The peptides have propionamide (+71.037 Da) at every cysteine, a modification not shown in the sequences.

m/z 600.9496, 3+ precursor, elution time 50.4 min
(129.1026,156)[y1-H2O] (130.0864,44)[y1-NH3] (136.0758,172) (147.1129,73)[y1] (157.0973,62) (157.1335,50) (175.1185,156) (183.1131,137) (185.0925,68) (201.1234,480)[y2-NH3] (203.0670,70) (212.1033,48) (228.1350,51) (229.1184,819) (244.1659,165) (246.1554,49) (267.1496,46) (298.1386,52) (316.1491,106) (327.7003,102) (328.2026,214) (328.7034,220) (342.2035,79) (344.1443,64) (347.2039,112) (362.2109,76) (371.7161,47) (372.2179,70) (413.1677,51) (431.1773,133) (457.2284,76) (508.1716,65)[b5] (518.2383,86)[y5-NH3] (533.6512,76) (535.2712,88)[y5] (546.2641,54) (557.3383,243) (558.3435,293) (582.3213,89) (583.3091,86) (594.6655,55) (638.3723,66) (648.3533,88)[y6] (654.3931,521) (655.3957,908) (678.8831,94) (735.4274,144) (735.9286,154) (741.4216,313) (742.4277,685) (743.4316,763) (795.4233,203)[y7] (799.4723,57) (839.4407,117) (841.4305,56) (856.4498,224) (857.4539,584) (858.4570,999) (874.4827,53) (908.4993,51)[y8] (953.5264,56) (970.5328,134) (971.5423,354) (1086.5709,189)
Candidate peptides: {"M(ox)SASDPNSSIFLTDTAK": "very likely"}
Calculated monoisotopic mass: 1799.8247 Da
Mass error: +1.2 ppm
Source protein: Tryptophan--tRNA ligase, cytoplasmic (WARS1, P17248)
Location: 355-371
Neutral mass: 1799.827 Da

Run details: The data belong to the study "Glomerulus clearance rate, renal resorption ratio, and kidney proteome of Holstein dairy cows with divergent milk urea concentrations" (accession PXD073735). The material is from Bos taurus. Experimental condition: strain: German Holstein; material: kidney cortex and medulla; medium: total mixed ration, 15% crude protein. The protein sample was treated with trypsin for digestion. The mass spectrometer was Q Exactive HF.